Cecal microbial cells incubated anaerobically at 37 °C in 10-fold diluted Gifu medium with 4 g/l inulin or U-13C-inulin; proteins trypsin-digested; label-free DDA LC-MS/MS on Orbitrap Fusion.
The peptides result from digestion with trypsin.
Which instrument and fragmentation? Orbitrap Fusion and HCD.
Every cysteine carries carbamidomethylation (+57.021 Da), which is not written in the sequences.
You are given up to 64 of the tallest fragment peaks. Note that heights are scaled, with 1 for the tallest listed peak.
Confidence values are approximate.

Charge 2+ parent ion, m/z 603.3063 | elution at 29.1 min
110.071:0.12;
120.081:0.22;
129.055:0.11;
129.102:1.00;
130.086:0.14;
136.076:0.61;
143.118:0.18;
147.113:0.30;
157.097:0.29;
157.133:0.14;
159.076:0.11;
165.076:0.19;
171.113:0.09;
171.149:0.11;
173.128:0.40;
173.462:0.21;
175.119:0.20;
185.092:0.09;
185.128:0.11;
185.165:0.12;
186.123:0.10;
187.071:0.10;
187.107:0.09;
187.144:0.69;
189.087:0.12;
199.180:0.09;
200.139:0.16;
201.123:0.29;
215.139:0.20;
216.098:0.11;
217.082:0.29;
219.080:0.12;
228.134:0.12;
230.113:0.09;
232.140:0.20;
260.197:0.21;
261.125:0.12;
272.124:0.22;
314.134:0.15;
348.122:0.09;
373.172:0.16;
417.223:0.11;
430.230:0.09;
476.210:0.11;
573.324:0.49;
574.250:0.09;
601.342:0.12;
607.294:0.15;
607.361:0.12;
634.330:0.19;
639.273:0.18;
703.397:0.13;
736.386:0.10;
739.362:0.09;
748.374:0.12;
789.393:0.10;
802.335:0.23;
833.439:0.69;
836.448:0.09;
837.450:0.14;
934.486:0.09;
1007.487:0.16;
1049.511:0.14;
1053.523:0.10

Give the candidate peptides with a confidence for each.
GVDTPYPTDIK
Match probability: 0.99

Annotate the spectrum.
mz,ion
129.102,a2+
130.086,y1-NH3+
136.076,immonium Y
147.113,y1+
157.097,b2+
260.197,y2+
272.124,b3+
314.134,DTP internal
373.172,b4+
417.223,y7++
573.324,y5+
574.250,PYPTD internal
736.386,y6+
833.439,y7+
934.486,y8+
1049.511,y9+

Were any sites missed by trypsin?
The peptide contains none.

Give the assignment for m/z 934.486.
Assignment for m/z 934.486: y8+, i.e. the last 8 residues (TPYPTDIK), charge 1+.

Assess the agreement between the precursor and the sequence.
Since the calculated m/z is 603.3061, the error works out to +0.4 ppm.

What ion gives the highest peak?
The peak at m/z 129.102 is the ion a2+, which here means the first 2 residues (GV), charge 1+, minus CO.